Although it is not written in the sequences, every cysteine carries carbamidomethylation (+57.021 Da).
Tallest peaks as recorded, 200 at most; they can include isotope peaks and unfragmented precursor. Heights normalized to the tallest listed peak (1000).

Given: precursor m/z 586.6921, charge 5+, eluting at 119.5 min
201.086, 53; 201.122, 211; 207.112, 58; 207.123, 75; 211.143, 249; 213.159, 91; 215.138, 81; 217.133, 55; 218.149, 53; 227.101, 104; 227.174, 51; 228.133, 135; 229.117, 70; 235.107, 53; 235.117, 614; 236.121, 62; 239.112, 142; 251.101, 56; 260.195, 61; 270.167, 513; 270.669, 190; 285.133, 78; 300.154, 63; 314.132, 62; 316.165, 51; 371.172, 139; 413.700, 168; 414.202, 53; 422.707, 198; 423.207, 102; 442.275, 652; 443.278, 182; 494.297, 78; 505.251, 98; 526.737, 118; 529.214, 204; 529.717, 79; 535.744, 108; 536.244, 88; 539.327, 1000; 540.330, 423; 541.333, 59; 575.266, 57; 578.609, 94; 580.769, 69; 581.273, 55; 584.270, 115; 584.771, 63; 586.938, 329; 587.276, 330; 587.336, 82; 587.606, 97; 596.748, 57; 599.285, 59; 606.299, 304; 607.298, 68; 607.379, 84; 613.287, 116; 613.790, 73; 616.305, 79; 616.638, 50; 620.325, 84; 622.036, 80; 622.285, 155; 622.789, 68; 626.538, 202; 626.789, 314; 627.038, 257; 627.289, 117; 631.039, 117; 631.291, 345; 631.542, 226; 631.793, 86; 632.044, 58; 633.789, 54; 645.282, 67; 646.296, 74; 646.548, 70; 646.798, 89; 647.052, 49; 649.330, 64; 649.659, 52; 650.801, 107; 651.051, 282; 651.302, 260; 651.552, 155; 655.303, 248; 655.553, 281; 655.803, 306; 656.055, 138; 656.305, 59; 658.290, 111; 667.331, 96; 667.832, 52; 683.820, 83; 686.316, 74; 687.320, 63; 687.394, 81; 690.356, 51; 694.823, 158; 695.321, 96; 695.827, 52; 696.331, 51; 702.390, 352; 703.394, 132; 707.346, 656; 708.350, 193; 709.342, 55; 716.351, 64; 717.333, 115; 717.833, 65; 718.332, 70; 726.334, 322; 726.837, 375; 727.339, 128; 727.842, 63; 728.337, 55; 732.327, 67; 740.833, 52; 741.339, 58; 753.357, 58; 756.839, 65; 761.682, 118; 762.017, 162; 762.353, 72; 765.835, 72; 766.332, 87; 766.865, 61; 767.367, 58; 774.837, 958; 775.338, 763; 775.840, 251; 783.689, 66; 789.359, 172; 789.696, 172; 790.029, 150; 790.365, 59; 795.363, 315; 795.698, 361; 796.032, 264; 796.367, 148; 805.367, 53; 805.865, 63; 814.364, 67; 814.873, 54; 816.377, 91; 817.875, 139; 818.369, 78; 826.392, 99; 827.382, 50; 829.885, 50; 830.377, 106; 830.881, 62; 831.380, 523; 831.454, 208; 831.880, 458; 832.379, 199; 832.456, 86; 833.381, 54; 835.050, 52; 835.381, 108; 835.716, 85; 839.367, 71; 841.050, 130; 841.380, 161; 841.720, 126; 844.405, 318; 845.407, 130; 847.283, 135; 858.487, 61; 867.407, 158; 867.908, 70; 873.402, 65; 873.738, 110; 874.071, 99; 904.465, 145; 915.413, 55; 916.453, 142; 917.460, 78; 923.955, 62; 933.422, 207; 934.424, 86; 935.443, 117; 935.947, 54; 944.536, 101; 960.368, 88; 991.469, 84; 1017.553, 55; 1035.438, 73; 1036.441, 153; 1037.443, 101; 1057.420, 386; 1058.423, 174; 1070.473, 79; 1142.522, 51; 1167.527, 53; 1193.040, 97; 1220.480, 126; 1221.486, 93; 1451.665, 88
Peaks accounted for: internal PES 314.13 | y7-H2O^2 413.70 | y7-H2O^2 isotope 414.20 | y7^2 422.71 | y7^2 isotope 423.21 | y4 505.25 | y5 606.30 | y5 isotope 607.30 | y10^2 613.29 | y10^2 isotope 613.79 | y6 707.35 | y6 isotope 708.35 | y12-H2O^2 717.33 | y12-H2O^2 isotope 717.83 | y12-H2O^2 2nd isotope 718.33 | y12^2 726.33 | y12^2 isotope 726.84 | y12^2 2nd isotope 727.34 | y12^2 3rd isotope 727.84 | y20^3 761.68 | y20^3 isotope 762.02 | y20^3 2nd isotope 762.35 | y13-H2O^2 774.84 | y13-H2O^2 isotope 775.34 | y13-H2O^2 2nd isotope 775.84 | y21^3 795.36 | y21^3 isotope 795.70 | y21^3 2nd isotope 796.03 | y21^3 3rd isotope 796.37 | y7-H2O 826.39 | y7-NH3 827.38 | y22^3 841.05 | y22^3 isotope 841.38 | y22^3 2nd isotope 841.72 | y7 844.41 | y7 isotope 845.41 | y23^3 873.40 | y23^3 isotope 873.74 | y23^3 2nd isotope 874.07 | y8 991.47 | y12 1451.67
Ranked matches: {"VVLPHTTGSDRISDPESFFHTTGCLR": "90%"}
Mods: only the fixed ones
Chemical formula: C127H197N37O41S
Mass error: +1.8 ppm
Explained intensity: 28%
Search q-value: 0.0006
From protein: Plakophilin 1b (PKP1, A0A671YUV4)
Location: 408-433
Species: Sparus aurata
Observed mass: 2928.424 Da
Stretches of unproven order: V1-L3, T7-D14, P15-E16, S17-F18, G23-R26

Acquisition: The sample was prepared from Sparus aurata. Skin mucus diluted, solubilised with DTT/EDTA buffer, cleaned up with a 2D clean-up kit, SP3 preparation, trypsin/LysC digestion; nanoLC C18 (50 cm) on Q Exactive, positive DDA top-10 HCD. The enzyme used for digestion was trypsin. The experiment used Q Exactive as its mass spectrometer.